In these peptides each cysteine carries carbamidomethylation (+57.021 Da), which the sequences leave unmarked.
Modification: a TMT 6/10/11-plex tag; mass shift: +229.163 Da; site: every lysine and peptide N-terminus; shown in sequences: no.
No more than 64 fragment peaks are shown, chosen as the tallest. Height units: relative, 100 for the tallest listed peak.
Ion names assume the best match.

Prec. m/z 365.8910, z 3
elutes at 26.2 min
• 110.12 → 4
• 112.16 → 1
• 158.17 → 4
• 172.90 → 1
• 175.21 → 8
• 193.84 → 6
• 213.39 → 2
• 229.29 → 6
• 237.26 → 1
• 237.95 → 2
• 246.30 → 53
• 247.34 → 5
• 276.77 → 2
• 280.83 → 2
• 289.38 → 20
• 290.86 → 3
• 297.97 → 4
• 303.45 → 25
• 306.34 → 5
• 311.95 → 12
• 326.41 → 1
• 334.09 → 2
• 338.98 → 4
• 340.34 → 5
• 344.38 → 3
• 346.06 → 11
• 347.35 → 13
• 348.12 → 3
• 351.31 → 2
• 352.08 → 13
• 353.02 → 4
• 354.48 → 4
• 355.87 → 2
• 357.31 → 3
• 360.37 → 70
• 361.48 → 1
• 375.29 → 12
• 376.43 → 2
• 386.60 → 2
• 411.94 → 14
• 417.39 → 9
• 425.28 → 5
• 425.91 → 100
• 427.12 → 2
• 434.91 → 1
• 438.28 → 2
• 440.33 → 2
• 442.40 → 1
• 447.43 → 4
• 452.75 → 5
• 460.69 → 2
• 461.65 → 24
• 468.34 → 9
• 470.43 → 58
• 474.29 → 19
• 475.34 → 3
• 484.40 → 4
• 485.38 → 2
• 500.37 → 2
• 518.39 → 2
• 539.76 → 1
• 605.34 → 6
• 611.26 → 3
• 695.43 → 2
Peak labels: y1 (175.21) | y2 (246.30) | y3 (375.29) | y4 (474.29) | y5 (611.26) | y5 2+ (306.34) | y6 2+ (355.87) | b3 2+ (311.95) | b5 2+ (425.91) | b6 2+ (461.65) | y1-NH3 (158.17) | y3-H2O (357.31) | b2-NH3 (468.34) | precursor-H2O 3+ (360.37) | imm(H) (110.12) | y3 isotope (376.43) | y4 isotope (475.34)
Candidate: RVHVEAR
Assignment confidence: very high, 99%
Mods: only the fixed ones | Elemental formula: C44[13C]4H83N16[15N]O12 | Theoretical neutral mass: 1094.6512 Da | Precursor error: +0.0 ppm | Species: Paratrimastix pyriformis | Order not fixed by the main ion series: none

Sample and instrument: The sample was sourced from Paratrimastix pyriformis. The sample: material: cells; tmt channels: differential centrifugation subcellular fractions (LOPIT). Proteolytic enzyme: trypsin. The mass spectrometer used was Orbitrap Fusion, with CID as the fragmentation method. MS2 resolution: low (0.5 m/z tolerance).